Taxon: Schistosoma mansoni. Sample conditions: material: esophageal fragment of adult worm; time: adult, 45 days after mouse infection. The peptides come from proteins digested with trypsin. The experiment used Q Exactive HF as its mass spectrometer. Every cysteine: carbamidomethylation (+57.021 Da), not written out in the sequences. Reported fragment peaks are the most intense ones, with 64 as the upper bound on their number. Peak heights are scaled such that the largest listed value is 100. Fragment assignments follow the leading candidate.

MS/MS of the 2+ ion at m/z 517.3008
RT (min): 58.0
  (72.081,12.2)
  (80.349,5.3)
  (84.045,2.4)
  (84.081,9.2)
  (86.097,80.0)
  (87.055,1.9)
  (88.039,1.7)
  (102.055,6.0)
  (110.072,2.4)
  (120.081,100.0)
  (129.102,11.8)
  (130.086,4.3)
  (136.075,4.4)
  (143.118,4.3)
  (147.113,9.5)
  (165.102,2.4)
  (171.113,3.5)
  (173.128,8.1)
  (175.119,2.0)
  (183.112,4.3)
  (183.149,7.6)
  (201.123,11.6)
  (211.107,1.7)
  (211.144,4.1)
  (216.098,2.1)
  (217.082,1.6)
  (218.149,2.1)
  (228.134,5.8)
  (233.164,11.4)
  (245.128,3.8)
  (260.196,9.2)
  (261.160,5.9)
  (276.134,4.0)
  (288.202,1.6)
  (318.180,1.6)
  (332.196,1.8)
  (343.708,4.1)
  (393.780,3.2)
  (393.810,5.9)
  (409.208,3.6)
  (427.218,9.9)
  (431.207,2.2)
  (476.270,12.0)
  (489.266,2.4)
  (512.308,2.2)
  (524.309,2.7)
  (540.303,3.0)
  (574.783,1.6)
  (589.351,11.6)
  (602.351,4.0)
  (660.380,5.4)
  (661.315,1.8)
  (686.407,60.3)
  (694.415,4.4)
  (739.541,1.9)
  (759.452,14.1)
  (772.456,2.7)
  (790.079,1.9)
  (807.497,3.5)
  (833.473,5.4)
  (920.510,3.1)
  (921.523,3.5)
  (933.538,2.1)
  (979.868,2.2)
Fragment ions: immonium E-H2O (84.045), immonium K-NH3 (84.081), immonium L/I (86.097), immonium E (102.055), immonium F (120.081), y1-H2O (129.102), y1-NH3 (130.086), y1 (147.113), a2 (173.128), b2-H2O (183.112), int(PI-CO) (183.149), b2 (201.123), int(PI) (211.144), int(SE) (217.082), int(FP) (245.128), y2 (260.196), y6²⁺ (343.708), int(PISE) (427.218), y4 (476.270), int(PISEL) (540.303), y5 (589.351), y6 (686.407), y7 (833.473), y8 (920.510)
Matches: {"LSFPISELK": "99%"}
Mods: none | Molecular formula: C49H80N10O14 | Calculated monoisotopic mass: 1032.5855 Da | Precursor error: +1.4 ppm | Explained intensity: 72% | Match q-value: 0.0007 | Protein: Nucleolar protein 12 (G4VSL0) | Position in protein: 338-346 | Taxon: Schistosoma mansoni